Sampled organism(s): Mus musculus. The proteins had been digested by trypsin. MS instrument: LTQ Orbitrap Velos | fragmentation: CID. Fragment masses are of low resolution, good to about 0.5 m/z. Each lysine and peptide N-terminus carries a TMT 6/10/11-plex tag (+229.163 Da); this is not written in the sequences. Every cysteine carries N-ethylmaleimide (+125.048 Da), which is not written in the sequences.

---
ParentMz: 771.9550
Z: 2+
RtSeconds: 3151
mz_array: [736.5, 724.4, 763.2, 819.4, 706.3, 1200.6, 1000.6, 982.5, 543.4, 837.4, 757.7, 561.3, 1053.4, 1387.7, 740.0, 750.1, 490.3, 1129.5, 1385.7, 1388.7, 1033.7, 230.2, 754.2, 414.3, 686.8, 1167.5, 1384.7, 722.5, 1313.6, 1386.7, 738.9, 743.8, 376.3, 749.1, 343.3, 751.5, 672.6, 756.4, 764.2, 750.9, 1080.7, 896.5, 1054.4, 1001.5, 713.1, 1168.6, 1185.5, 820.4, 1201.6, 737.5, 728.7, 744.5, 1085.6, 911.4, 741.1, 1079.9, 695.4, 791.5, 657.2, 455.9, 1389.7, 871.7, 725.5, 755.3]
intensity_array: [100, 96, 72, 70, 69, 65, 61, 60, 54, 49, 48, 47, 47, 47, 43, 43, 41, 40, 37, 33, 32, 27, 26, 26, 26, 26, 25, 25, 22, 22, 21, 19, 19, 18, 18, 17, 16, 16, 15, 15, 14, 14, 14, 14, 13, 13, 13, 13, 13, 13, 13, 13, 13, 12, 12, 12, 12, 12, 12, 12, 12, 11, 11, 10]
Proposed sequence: LAEYLYANK
Probability: 0.99
Mods: only the fixed ones | Chemical formula: C67[13C]8H117N13[15N]2O19 | Precursor error: +6.2 ppm | From protein: NAD-dependent malic enzyme, mitochondrial (Me2, Q99KE1) | Precursor neutral mass: 1541.895 Da
Fragment annotation: b1 (343.3), y1 (376.3), b2 (414.3), y2 (490.3), b3 (543.4), y3 (561.3), b4 (706.3), y4 (724.4), y4 13C (725.5), p-H2O++ (763.2), a5 (791.5), b5 (819.4), y5 (837.4), b6 (982.5), y6 (1000.6), y6 13C (1001.5), b7 (1053.4), b7 13C (1054.4), y7 (1129.5), b8 (1167.5), b8 13C (1168.6), y8 (1200.6), y8 13C (1201.6)